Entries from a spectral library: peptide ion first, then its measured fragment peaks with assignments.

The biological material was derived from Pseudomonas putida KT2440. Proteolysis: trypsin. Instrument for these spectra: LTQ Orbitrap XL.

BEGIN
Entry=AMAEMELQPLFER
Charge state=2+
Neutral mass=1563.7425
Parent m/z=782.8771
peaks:
(987.523, 100)
(661.366, 97) [y5]
(888.452, 92)
(120.081, 51) [immonium F]
(316.129, 47)
(1086.582, 41)
(1031.547, 38) [y8]
(789.419, 38) [y6]
(203.085, 36) [b2]
(1162.586, 35) [y9]
(175.118, 34) [y1]
(463.199, 34)
(773.424, 33)
(902.508, 33) [y7]
(445.186, 33)
(631.350, 27)
(1233.650, 25)
(290.144, 22)
(288.134, 20)
(175.090, 15) [a2]
(201.087, 15) [int AE]
(702.391, 15)
(298.117, 13)
(1362.671, 12) [y11]
(127.086, 12)
(875.425, 6)
(274.122, 6) [b3]
END
Confidence: near certain